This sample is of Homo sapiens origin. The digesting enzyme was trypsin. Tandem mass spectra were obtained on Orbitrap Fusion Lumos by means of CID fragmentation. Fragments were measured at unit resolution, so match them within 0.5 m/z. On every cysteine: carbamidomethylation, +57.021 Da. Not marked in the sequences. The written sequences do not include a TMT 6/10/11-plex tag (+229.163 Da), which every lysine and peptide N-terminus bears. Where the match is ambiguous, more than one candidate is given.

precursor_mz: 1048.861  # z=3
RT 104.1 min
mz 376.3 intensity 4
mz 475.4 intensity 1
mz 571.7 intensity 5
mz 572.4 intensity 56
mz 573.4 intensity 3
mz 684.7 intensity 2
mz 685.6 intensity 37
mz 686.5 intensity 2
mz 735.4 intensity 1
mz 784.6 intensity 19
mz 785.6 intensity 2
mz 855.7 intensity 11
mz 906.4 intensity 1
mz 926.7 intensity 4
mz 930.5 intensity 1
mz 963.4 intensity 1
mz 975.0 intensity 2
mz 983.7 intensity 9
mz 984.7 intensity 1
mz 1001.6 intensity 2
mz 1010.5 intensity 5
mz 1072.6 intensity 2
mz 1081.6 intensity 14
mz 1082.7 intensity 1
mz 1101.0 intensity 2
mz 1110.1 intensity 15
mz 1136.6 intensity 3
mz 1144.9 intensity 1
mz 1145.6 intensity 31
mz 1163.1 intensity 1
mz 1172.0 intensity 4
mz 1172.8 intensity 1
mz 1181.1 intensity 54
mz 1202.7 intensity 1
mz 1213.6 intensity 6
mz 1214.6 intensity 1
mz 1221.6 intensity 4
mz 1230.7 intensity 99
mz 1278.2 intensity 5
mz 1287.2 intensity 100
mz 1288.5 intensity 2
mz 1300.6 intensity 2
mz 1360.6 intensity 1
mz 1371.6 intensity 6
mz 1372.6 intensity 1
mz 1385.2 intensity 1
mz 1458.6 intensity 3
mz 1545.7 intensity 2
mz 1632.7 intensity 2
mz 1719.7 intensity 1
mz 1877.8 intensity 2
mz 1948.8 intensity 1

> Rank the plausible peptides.
  SGGGSCGGGGSYSASSSSSAAAAAGAAVLPVK (almost certain)

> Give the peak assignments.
{"b29(2+)": 1287.2, "b28(2+)": 1230.7, "y3": 572.4, "b27(2+)": 1181.1, "y4": 685.6, "b26(2+)": 1145.6, "y5": 784.6, "b25(2+)": 1110.1, "b24(2+)": 1081.6, "y6": 855.7, "y8": 983.7, "b14": 1371.6, "b12": 1213.6, "b29-H2O(2+)": 1278.2, "b22(2+)": 1010.5, "b27-H2O(2+)": 1172.0, "b28-H2O(2+)": 1221.6, "y1": 376.3, "y7": 926.7, "y3 isotope": 573.4, "b26-H2O(2+)": 1136.6, "b15": 1458.6, "b25-H2O(2+)": 1101.0, "b13": 1300.6, "b16": 1545.7, "y4 isotope": 686.5, "y5 isotope": 785.6, "b17": 1632.7, "b20": 1877.8, "b21": 1948.8, "y8 isotope": 984.7, "b6": 735.4, "y2": 475.4, "b9": 906.4, "b14 isotope": 1372.6, "b12 isotope": 1214.6}

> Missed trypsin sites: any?
No missed cleavages.

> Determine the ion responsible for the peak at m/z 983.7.
Peak m/z 983.7 -> y8: the last 8 residues (GAAVLPVK), charge 1+.